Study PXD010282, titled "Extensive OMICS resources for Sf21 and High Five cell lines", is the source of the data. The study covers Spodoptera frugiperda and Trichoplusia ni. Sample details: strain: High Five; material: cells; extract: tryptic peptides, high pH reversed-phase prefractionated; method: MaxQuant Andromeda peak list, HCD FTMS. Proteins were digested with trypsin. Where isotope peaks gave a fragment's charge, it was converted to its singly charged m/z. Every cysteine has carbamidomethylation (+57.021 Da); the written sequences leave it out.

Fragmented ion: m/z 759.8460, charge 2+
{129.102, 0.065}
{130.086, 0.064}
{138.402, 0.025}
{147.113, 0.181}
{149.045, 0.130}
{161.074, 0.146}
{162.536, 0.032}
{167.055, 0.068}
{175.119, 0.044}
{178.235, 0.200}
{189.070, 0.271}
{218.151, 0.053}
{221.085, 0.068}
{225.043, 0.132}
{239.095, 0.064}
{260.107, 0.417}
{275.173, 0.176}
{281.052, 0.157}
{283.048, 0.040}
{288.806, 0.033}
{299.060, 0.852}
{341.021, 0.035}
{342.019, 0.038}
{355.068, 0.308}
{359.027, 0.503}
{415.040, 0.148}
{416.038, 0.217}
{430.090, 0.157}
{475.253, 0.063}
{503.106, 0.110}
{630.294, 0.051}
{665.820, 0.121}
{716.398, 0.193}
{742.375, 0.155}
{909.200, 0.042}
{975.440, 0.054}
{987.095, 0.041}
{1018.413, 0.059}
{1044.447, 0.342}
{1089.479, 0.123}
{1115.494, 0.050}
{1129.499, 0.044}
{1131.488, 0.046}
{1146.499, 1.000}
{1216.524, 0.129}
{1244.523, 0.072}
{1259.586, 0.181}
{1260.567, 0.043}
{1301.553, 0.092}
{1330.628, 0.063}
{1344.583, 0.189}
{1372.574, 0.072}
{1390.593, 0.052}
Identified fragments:
  147.11 y1
  218.15 y2
  275.17 y3
  475.25 y5
  975.44 y9
  1089.48 y10
  1146.50 y11
  1259.59 y12
  630.29 y12^2+
  1330.63 y13
  665.82 y13^2+
  189.07 b2
  260.11 b3
  1044.45 b10
  1115.49 b11
  1244.52 b12
  1301.55 b13
  1372.57 b14
  129.10 y1-H2O
  130.09 y1-NH3
  1129.50 y11-NH3
  161.07 a2
  1216.52 a12
  1344.58 a14
Best candidate: GMAIGNSLYDAEGAK, carrying a sodium ion in place of a proton (+21.982 Da) at an undetermined site
P(correct): 0.90
Observed mass: 1517.677 Da